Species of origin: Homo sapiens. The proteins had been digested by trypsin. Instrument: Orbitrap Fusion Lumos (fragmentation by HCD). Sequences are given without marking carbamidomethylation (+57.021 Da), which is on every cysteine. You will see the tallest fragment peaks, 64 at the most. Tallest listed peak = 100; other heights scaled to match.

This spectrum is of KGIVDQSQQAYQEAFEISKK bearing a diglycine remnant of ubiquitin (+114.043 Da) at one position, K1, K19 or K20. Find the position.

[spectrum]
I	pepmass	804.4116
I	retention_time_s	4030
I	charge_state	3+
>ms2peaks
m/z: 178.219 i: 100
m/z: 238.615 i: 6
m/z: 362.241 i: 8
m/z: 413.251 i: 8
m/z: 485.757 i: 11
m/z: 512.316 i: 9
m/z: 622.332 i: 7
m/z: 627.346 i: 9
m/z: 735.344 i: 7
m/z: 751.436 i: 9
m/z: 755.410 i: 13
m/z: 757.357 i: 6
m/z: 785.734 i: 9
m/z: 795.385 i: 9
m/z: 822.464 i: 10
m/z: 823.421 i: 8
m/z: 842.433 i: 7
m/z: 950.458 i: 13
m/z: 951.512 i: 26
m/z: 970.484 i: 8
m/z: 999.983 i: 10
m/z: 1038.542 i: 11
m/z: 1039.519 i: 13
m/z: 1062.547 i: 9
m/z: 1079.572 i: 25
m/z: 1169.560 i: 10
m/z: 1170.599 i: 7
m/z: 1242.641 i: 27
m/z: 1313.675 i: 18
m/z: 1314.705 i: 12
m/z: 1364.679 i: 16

The modified site is K1, giving K[GG]GIVDQSQQAYQEAFEISKK. Putting the modification on K1 matches y8 at 951.512, y9 at 1079.572 and y10 at 1242.641; putting it on K19 does not. y8 at 951.512, y9 at 1079.572 and y10 at 1242.641: consistent with K1, not with K20.

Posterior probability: 99%
What each peak is: y3 (362.241) | y6 (751.436) | y7 (822.464) | y8 (951.512) | y9 (1079.572) | y10 (1242.641) | y11 (1313.675) | y16(2+) (950.458) | y17(2+) (999.983) | b3 (413.251) | b4 (512.316) | b5 (627.346) | b6 (755.410) | b7 (842.433) | b8 (970.484) | b8(2+) (485.757) | b13(2+) (795.385) | y9-NH3 (1062.547)